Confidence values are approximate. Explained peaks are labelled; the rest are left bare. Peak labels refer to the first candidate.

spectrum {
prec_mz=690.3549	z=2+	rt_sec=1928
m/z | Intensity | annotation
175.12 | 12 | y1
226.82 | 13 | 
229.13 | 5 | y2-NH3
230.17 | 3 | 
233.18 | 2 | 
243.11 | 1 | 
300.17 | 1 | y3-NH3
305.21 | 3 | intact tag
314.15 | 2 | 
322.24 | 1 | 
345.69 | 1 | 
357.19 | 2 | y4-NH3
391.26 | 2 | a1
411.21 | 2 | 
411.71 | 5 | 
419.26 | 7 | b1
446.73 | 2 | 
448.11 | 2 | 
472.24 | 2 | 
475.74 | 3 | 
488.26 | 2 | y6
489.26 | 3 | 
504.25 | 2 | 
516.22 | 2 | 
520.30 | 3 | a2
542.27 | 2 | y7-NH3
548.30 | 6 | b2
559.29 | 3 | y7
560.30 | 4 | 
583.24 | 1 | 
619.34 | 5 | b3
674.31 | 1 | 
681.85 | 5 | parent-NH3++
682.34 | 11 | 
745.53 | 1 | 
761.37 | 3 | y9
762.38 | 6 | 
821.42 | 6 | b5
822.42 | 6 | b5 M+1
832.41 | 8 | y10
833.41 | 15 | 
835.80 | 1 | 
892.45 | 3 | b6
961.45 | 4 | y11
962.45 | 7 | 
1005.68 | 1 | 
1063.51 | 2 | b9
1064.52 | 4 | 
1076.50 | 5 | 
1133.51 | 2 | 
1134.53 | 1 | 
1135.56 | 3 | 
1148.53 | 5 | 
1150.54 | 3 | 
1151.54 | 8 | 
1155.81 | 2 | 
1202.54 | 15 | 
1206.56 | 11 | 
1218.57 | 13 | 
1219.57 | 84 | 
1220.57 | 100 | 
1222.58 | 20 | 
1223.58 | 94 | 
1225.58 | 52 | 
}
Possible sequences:
#1 [TMTpro]-NEAAMAGGGAAR | probable
Modifications: a TMTpro tag on the N-terminus
Molecular formula: C49[13C]7H95N17[15N]2O19S
Precursor error: +0.3 ppm
Share of listed intensity explained: 15%
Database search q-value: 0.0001
Taxon: Bdellovibrio bacteriovorus

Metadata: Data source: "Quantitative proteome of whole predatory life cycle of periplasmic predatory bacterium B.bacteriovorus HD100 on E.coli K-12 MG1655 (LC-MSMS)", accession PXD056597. The sample under study is from Bdellovibrio bacteriovorus HD100. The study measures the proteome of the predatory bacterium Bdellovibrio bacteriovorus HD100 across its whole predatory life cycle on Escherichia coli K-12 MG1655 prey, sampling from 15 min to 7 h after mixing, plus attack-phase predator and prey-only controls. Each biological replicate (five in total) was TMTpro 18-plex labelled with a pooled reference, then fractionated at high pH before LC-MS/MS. Experimental condition: strain: HD100 and K-12 MG1655; material: cell pellet; genotype: wild type; medium: Ca/HEPES buffer. Proteins were proteolysed with trypsin. MS instrument: Orbitrap Fusion Lumos.